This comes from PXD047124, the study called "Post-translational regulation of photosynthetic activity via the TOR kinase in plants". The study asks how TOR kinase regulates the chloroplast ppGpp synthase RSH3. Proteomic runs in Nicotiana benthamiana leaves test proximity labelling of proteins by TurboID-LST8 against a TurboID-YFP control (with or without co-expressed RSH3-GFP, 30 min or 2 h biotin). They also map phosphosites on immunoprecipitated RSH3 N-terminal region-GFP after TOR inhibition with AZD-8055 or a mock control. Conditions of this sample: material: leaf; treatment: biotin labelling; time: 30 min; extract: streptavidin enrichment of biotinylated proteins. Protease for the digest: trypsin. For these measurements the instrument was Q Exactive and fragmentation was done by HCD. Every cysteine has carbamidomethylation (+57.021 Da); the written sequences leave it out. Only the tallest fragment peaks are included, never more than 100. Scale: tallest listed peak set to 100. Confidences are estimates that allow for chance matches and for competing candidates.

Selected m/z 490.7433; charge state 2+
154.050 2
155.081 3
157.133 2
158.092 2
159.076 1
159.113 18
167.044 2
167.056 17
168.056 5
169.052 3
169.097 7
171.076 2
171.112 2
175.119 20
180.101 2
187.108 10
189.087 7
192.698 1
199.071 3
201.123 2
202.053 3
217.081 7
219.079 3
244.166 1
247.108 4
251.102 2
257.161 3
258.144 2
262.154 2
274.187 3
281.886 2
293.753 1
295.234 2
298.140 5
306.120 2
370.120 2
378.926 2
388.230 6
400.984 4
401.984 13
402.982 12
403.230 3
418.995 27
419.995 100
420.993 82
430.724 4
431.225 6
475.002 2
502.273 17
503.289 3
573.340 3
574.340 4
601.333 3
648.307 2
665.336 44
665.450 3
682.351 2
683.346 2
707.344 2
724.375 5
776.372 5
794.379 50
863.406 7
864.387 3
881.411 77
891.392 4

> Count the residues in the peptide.
8 amino acid residues.

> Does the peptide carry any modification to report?
No, none.

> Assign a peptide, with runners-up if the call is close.
VSEYNNVR
Probability correct: 99%
Runners-up: none

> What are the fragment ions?
y_7 at 881.411 | y_6 at 794.379 | y_5 at 665.336 | y_1 at 175.119 | a_2 at 159.113 | y_4 at 502.273 | b_2 at 187.108 | int. SE at 217.081 | y_7-H2O at 863.406 | b_2-H2O at 169.097 | int. SE-CO at 189.087 | y_3 at 388.230 | b_3-H2O at 298.140 | y_6-H2O at 776.372 | y_7-NH3 at 864.387 | int. SE-H2O at 199.071 | y_2 at 274.187 | y_2-NH3 at 257.161 | y_1-NH3 at 158.092 | y_5-NH3 at 648.307

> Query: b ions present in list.
b2.

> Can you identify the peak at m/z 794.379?
That's y_6 at m/z 794.379, in other words the last 6 residues (EYNNVR), charge 1+.